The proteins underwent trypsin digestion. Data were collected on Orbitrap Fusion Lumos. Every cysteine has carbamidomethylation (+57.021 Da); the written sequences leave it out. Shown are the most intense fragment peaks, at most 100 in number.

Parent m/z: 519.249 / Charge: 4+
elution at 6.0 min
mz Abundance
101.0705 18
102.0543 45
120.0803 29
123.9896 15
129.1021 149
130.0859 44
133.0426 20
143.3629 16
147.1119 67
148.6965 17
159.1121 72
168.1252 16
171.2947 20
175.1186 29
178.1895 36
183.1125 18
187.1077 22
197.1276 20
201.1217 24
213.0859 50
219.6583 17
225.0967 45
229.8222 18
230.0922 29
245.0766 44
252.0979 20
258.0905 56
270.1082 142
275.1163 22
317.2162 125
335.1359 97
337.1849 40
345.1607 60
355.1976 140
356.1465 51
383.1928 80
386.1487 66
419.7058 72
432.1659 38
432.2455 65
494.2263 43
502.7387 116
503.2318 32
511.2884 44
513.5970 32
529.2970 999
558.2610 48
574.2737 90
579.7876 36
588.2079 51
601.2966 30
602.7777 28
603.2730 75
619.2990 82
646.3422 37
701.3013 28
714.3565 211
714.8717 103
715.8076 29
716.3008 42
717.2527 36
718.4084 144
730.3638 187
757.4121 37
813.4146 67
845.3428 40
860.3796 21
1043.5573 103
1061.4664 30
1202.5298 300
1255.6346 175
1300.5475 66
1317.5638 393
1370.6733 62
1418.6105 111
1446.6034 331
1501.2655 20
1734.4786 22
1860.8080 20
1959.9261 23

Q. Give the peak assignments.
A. 147.1119 (y(1) +K) | 317.2162 (y(3) +GI) | 159.1121 (y(3) 2+) | 432.2455 (y(4) +D) | 529.2970 (y(5) +P) | 757.4121 (y(7) +EV) | 432.1659 (b(3) +RDC) | 730.3638 (b(6) +AVK) | 494.2263 (b(8) 2+ +PC) | 558.2610 (b(9) 2+ +Q) | 1202.5298 (b(10) +S) | 1317.5638 (b(11) +D) | 1446.6034 (b(12) +E) | 129.1021 (y(1)-H2O) | 130.0859 (y(1)-NH3) | 511.2884 (y(5)-H2O) | 1300.5475 (b(11)-NH3) | 1418.6105 (a(12)) | 197.1276 (internal-VP) | 213.0859 (internal-PD) | 245.0766 (internal-DE) | 258.0905 (internal-PC) | 270.1082 (internal-PDG) | 383.1928 (internal-PDGI) | 386.1487 (internal-PCQ) | 588.2079 (internal-PCQSD) | 717.2527 (internal-PCQSDE) | 101.0705 (imm. Q) | 102.0543 (imm. E) | 133.0426 (imm. C(cam))

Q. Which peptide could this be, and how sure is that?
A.
- RDCAVKPCQSDEVPDGIK (0.99)

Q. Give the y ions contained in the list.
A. y1, y3, y4, y5 and y7.